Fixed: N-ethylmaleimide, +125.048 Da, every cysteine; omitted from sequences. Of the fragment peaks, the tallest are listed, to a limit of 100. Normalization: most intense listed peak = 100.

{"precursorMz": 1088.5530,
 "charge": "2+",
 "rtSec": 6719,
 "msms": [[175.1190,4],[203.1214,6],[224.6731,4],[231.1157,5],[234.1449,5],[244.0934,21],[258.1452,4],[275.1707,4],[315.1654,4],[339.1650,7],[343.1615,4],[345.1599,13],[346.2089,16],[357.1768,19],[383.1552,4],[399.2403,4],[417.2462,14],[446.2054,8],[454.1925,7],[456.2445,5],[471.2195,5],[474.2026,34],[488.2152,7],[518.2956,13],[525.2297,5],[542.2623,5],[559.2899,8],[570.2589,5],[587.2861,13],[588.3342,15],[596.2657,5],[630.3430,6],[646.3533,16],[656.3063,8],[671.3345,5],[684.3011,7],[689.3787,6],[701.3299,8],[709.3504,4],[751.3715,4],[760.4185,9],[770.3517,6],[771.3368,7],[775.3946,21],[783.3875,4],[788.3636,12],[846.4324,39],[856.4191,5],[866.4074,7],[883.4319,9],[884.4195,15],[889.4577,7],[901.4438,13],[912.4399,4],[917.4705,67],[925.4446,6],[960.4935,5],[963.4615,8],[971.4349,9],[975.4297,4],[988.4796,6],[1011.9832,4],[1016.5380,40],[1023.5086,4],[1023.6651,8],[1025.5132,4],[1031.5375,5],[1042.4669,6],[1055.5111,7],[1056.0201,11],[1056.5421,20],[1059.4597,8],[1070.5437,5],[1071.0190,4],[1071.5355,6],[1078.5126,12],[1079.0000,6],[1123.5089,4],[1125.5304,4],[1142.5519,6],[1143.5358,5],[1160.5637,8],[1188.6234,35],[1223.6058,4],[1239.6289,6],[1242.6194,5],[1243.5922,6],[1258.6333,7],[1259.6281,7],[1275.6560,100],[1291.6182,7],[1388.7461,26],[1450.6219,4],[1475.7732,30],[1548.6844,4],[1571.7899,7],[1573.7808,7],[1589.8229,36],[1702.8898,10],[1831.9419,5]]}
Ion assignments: 275.1707 is y2, 346.2089 is y3, 417.2462 is y4, 518.2956 is y5, 646.3533 is y6, 775.3946 is y7, 846.4324 is y8, 917.4705 is y9, 1016.5380 is y10, 1188.6234 is y12, 1275.6560 is y13, 1388.7461 is y14, 1475.7732 is y15, 1589.8229 is y16, 1702.8898 is y17, 1831.9419 is y18, 231.1157 is b2, 345.1599 is b3, 474.2026 is b4, 587.2861 is b5, 701.3299 is b6, 788.3636 is b7, 901.4438 is b8, 988.4796 is b9, 1160.5637 is b11, 1259.6281 is b12, 258.1452 is y2-NH3, 1070.5437 is y11-NH3, 1258.6333 is y13-NH3, 570.2589 is b5-NH3, 684.3011 is b6-NH3, 770.3517 is b7-H2O, 771.3368 is b7-NH3, 883.4319 is b8-H2O, 884.4195 is b8-NH3, 1142.5519 is b11-H2O, 1143.5358 is b11-NH3, 203.1214 is a2, 446.2054 is a4, 559.2899 is a5, 244.0934 is internal-NE, 315.1654 is internal-LNS, 339.1650 is internal-NEL-H2O, 343.1615 is internal-VNE, 357.1768 is internal-NEL, 456.2445 is internal-VNEL, 471.2195 is internal-NELN
Sequences that fit:
1) MVNELNSLSTAVAAEQTAAQK	confident, 99%
Modifications: none | Molecular formula: C90H154N26O34S | Theoretical neutral mass: 2175.0841 Da | Cleavages seen: 17 of 20 | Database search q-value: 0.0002 | Neutral mass: 2175.091 Da

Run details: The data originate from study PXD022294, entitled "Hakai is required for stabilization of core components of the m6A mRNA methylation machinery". The sample under study is from Drosophila melanogaster. Sample conditions: strain: S2R+; material: cells; silac mix: Hakai knockdown (heavy) vs lacZ control knockdown (light), forward. Proteins were digested with trypsin. Instrument: Q Exactive Plus; fragmentation: HCD.